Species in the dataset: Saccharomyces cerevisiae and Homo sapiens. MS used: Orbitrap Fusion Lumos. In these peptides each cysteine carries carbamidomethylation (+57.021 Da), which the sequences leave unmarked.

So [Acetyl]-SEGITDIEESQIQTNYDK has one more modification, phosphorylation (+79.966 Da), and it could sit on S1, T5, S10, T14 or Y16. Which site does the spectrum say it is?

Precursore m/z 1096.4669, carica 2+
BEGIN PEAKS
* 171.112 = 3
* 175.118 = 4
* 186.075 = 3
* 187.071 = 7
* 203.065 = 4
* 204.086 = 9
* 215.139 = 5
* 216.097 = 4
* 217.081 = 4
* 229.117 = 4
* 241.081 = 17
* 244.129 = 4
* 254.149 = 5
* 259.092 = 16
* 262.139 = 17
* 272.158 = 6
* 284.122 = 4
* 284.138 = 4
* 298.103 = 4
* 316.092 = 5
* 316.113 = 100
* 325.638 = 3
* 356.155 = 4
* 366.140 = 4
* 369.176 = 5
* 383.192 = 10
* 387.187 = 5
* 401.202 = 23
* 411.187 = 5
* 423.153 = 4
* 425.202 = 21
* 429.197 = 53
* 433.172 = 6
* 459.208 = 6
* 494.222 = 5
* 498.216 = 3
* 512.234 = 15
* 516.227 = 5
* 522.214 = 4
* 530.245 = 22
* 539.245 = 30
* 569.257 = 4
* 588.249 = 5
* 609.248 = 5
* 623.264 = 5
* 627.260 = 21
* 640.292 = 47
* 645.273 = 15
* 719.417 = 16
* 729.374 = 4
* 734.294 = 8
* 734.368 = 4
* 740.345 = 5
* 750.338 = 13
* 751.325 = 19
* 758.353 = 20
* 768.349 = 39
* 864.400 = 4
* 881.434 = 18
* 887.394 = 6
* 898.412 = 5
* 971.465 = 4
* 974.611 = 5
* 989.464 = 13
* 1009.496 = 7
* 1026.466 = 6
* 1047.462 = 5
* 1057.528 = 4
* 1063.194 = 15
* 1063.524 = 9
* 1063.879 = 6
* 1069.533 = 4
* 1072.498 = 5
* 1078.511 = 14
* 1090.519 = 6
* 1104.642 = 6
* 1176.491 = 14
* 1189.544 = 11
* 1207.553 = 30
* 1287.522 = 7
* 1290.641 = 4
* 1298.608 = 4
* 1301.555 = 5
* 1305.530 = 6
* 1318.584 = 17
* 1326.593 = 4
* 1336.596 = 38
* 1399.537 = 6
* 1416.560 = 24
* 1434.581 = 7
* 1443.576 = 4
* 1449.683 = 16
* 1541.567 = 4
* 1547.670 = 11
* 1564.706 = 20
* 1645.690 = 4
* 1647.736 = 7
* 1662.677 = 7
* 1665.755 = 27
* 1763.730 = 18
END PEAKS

Assigned site S10: [Acetyl]-SEGITDIEES[Phospho]QIQTNYDK. ion(s): y5 at 640.292, y6 at 768.349 and y7 at 881.434 | fits: S10 | does not fit: T14. The modification must be on S10, not on T5, to fit b5 at 530.245, b6 at 645.273 and b7 at 758.353. The fragment evidence, y4 at 539.245, y5 at 640.292 and y6 at 768.349, agrees with S10 but not with Y16.

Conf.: 99%
Fragment assignments: GI internal 171.112; EG internal 187.071; IT internal 215.139; TN internal 216.097; TD internal 217.081; DI internal 229.117; b2-H2O 241.081; y2-H2O 244.129; GIT-H2O internal 254.149; b2 259.092; y2 262.139; GIT internal 272.158; b3-H2O 298.103; b3 316.113; GITD internal 387.187; a4 401.202; b4-H2O 411.187; y3 425.202; b4 429.197; TDIE internal 459.208; b5-H2O 512.234; y4-NH3 522.214; b5 530.245; y4 539.245; y5-NH3 623.264; b6-H2O 627.260; y5 640.292; b6 645.273; b7-H2O 740.345; y6-H2O 750.338; y6-NH3 751.325; b7 758.353; y6 768.349; y7-NH3 864.400; y7 881.434; b8 887.394; y8 1009.496; y9-H3PO4 1078.511; y9 1176.491; y10-H3PO4 1207.553; y10-H2O 1287.522; y10 1305.530; b12-H3PO4 1326.593; y11-H3PO4 1336.596; y11-H2O 1416.560; y11 1434.581; y12-H3PO4 1449.683; y12 1547.670; y13-H3PO4 1564.706; y13 1662.677; y14-H3PO4 1665.755; y14 1763.730